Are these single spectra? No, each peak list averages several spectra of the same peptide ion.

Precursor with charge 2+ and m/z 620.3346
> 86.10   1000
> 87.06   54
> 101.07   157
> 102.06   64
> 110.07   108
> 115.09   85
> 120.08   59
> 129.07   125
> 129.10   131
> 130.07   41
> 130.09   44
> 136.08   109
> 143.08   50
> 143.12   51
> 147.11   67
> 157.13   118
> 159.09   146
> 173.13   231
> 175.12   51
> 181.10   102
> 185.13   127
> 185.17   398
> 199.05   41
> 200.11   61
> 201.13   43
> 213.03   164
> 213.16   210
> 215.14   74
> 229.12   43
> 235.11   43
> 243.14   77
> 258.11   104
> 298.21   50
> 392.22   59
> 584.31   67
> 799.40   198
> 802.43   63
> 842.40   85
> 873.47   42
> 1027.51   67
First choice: LVIDPYFSGTK
Confidence: 90%
Modifications: none
Molecular formula: C59H90N12O17
Calculated monoisotopic mass: 1238.6547 Da
Intensity explained: 51%
Backbone bonds with an ion: 4 of 10
Organism: Escherichia coli
Residues the ladder does not order: L1-V2, I3-D4, P5-F7, S8-T10
Fragment matches: {"86.10": "Imm-L/I", "120.08": "Imm-F", "129.10": "y(1)-H2O", "130.09": "y(1)-NH3", "136.08": "Imm-Y", "147.11": "y(1)", "185.17": "a(2)", "201.13": "internal ID-CO", "213.16": "b(2)", "229.12": "internal ID", "235.11": "internal FS", "392.22": "y(4)", "799.40": "y(7)", "1027.51": "y(9)"}

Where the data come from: Sample source (organism): Escherichia coli. How were the ions fragmented? By HCD.